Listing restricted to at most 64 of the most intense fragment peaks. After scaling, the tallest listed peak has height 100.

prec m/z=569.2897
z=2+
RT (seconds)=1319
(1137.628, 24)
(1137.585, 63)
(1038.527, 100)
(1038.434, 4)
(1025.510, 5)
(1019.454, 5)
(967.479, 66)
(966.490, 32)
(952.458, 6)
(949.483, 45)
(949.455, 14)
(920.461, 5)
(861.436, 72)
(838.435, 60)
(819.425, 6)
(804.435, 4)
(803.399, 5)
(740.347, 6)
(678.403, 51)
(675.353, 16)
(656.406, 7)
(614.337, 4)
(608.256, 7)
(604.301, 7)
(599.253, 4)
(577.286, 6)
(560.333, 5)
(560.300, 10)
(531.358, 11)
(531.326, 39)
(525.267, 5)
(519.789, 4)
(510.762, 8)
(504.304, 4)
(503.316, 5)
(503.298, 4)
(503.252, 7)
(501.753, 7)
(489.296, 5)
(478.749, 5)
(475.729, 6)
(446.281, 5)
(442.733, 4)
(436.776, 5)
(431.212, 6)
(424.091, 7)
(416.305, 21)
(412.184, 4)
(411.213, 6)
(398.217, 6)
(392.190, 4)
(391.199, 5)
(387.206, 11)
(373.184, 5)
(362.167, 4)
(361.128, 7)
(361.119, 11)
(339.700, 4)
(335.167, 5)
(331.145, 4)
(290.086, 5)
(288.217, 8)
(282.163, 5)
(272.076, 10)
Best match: VAEC(cam)FDKIR, probability 0.99
Molecular formula: C49H80N14O15S; Theoretical neutral mass: 1136.5648 Da; Precursor mass error: +0.0 ppm; Share of listed intensity explained: 50%; Backbone bonds with an ion: 6 of 8; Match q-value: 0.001
Fragment matches: y3 at 416.305, y4 at 531.326, y5 at 678.403, y5++ at 339.700, y6 at 838.435, y7 at 967.479, y8 at 1038.527, y6-NH3++ at 411.213, y7-H2O at 949.455, y7-NH3++ at 475.729, y8-H2O++ at 510.762, precursor-H2O++ at 560.300, precursor at 1137.585

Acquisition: Derived from Arabidopsis thaliana. Sample conditions: material: seedlings; time: 10 days; extract: anti-GFP immunoprecipitation. Proteins were cut into peptides with trypsin. Instrument: timsTOF Pro, CID.